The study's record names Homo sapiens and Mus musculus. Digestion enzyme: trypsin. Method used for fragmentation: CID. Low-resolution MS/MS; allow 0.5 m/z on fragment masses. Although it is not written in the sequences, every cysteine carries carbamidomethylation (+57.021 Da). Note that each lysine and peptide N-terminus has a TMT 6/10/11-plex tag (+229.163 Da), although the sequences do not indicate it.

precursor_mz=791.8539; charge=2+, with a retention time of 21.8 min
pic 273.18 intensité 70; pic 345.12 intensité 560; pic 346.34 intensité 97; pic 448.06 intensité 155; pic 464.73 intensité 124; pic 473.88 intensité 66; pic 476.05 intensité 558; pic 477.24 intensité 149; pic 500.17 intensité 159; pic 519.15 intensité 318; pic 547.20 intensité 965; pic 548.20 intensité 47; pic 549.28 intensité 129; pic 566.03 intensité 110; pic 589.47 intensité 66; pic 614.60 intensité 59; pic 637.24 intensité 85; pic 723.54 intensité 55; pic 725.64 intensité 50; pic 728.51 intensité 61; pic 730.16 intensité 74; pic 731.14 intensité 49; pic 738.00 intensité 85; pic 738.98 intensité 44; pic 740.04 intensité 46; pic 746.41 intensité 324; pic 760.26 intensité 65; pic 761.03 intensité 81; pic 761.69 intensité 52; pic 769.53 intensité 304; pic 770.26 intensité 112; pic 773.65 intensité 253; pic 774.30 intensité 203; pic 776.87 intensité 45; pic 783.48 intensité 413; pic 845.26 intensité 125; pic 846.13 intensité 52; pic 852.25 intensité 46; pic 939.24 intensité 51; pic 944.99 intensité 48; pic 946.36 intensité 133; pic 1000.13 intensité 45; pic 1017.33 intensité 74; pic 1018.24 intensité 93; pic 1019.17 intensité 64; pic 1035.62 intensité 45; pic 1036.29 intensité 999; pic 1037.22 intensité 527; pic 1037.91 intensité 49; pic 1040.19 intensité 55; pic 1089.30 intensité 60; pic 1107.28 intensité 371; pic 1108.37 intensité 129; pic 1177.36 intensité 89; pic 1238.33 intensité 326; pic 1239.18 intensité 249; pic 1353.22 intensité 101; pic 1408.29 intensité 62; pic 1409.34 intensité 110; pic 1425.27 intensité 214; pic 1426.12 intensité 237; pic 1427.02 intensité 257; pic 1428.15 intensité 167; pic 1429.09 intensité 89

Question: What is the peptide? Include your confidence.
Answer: DMAPSNTACCAR
Conf.: near certain

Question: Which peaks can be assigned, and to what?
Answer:
1036.29	y_9
547.20	b_3
345.12	b_1
476.05	b_2
1037.22	y_9 iso1
1107.28	y_10
1238.33	y_11
519.15	a_3
1239.18	y_11 iso1
448.06	a_2
477.24	b_2 iso1
946.36	b_7
1108.37	y_10 iso1
845.26	b_6
566.03	y_4
1018.24	y_9-H2O
1177.36	b_9
637.24	y_5
1017.33	b_8
1019.17	y_9-H2O iso1
1089.30	y_10-H2O
846.13	b_6 iso1
939.24	y_8
548.20	b_3 iso1
852.25	y_7